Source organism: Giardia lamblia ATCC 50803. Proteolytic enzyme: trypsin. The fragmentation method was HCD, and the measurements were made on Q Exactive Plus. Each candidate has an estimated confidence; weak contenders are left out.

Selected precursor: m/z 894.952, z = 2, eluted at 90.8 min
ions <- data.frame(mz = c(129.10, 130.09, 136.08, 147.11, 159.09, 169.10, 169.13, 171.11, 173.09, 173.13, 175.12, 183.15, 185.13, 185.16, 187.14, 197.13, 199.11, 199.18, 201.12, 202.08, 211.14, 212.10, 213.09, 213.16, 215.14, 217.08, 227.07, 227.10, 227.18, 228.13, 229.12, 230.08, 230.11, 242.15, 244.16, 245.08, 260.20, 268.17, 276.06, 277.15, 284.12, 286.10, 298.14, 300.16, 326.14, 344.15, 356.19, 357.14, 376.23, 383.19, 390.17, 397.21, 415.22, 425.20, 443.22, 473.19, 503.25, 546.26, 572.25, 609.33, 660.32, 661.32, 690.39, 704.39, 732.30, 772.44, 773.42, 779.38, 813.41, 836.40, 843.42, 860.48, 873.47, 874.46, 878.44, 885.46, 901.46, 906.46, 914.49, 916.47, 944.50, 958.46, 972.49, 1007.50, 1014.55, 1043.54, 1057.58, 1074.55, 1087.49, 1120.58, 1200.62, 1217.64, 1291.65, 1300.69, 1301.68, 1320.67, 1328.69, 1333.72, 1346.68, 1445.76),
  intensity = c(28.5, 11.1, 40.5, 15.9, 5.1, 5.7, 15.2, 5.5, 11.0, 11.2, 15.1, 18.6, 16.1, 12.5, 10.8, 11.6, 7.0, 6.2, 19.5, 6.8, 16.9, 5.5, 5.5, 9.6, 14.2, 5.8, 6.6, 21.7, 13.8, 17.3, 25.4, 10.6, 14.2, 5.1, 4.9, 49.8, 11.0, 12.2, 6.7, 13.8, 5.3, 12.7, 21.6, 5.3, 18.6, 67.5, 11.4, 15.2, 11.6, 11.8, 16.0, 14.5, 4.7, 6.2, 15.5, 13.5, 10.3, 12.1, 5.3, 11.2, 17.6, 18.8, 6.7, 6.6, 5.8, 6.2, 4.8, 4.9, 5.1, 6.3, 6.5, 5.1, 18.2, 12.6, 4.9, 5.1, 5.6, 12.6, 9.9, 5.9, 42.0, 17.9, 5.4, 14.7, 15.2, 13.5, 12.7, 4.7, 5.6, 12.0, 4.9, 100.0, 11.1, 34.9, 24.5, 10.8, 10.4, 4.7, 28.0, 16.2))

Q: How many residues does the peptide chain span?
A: Its length is 16 residues.

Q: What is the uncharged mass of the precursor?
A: The value is 1787.889 Da, the product of (m/z − 1.00728) and 2.

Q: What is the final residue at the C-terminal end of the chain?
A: It is lysine (K).

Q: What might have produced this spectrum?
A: EDVVEPLTSEMAIDLK
Est. probability: 99%
Other possibilities: nothing close

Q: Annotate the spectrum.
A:
- y1, 147.11
- y2, 260.20
- y6, 690.39
- y8, 906.46
- y9, 1007.50
- y10, 1120.58
- y11, 1217.64
- y11++, 609.33
- y12, 1346.68
- y13, 1445.76
- b2, 245.08
- b3, 344.15
- b4, 443.22
- b5, 572.25
- y1-H2O, 129.10
- y1-NH3, 130.09
- y11-NH3, 1200.62
- y12-H2O, 1328.69
- b2-H2O, 227.07
- b3-H2O, 326.14
- b4-H2O, 425.20
- a2, 217.08
- a4, 415.22
- int(AID), 300.16

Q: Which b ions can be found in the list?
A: b2, b3, b4 and b5.

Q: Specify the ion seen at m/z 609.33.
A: m/z 609.33 is y11++: the last 11 residues (PLTSEMAIDLK), charge 2+.

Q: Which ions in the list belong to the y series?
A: y1, y2, y6, y8, y9, y10, y11, y12 and y13.